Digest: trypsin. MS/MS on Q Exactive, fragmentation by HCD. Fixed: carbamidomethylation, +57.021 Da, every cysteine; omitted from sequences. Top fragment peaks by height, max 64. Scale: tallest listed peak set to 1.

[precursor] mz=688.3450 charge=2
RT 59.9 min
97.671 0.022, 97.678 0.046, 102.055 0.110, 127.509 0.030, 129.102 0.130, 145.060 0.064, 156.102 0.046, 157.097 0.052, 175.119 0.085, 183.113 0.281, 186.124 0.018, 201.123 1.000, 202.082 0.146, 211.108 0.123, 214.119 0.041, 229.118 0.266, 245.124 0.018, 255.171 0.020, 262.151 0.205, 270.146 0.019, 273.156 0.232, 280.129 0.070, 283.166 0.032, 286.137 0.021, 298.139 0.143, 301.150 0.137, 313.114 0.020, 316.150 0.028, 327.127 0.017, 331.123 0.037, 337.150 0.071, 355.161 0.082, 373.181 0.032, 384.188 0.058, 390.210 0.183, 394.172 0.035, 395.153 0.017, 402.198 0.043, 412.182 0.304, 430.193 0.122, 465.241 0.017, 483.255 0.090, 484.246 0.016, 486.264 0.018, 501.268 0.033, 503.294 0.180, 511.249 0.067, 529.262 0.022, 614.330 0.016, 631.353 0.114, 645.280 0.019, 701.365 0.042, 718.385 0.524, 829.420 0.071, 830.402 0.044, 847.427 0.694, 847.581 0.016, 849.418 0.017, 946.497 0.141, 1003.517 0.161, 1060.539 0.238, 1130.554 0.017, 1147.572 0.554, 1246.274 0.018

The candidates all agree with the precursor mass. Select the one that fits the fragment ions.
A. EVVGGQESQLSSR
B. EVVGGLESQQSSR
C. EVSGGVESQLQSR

Selected: C, EVSGGVESQLQSR. Matched b and y ions per candidate: 4 for A, 4 for B and 15 for C.

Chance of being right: 99%
Identified fragments: y1+ = 175.119; y2+ = 262.151; y3+ = 390.210; y4+ = 503.294; y5+ = 631.353; y6+ = 718.385; y7+ = 847.427; y8+ = 946.497; y9+ = 1003.517; y10+ = 1060.539; y11+ = 1147.572; b2+ = 229.118; b3+ = 316.150; b5+ = 430.193; b6+ = 529.262; y2-NH3+ = 245.124; y3-NH3+ = 373.181; y4-NH3+ = 486.264; y5-NH3+ = 614.330; y6-NH3+ = 701.365; y7-H2O+ = 829.420; y7-NH3+ = 830.402; y8-NH3++ = 465.241; y11-NH3+ = 1130.554; b2-H2O+ = 211.108; b3-H2O+ = 298.139; b4-H2O+ = 355.161; b5-H2O+ = 412.182; b6-H2O+ = 511.249; a1+ = 102.055; a2+ = 201.123; a5+ = 402.198; a6+ = 501.268; internal GV-CO = 129.102; internal SG = 145.060; internal GV = 157.097; internal SGG = 202.082; internal GGV = 214.119; internal VSGG = 301.150